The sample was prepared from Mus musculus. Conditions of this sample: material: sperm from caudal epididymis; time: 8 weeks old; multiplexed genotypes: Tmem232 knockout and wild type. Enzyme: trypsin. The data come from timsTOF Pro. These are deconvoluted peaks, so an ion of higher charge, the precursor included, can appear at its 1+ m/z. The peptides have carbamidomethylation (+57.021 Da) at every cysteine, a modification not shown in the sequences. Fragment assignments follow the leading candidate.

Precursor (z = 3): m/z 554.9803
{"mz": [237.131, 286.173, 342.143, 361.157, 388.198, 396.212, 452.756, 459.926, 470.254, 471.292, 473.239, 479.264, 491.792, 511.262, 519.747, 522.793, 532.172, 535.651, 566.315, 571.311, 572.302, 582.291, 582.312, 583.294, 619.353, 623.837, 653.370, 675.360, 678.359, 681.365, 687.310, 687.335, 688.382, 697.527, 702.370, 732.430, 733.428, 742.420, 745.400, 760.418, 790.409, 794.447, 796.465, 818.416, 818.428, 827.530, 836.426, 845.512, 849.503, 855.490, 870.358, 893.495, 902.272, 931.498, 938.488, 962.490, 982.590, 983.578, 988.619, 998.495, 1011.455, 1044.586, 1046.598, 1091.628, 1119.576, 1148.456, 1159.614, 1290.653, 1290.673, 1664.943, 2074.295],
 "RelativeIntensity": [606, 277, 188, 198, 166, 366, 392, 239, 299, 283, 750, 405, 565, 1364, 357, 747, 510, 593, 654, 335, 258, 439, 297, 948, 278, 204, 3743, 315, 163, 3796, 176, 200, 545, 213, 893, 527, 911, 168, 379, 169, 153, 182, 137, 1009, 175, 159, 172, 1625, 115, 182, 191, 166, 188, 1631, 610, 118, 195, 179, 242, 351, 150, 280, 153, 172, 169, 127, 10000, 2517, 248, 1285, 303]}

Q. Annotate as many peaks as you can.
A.
y5	619.353
y6 +L	732.430
y7 +L	845.512
y8 +H	982.590
y8++	491.792
b4	511.262
b5 +A	582.291
b6 +V	681.365
b7 +H	818.428
b8 +L	931.498
b9 +L	1044.586
b9++	522.793
b10 +D	1159.614
b11 +M	1290.653
b12++ +I	702.370
y13-NH3++	745.400
b10-H2O++	571.311
a6	653.370
internal VH	237.131
internal LLDM	473.239

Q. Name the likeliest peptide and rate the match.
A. RQPEAVHLLDMILK
Reliability: near certain, 99%

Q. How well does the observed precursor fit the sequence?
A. From the calculated m/z, 554.9835, an error of -5.8 ppm follows.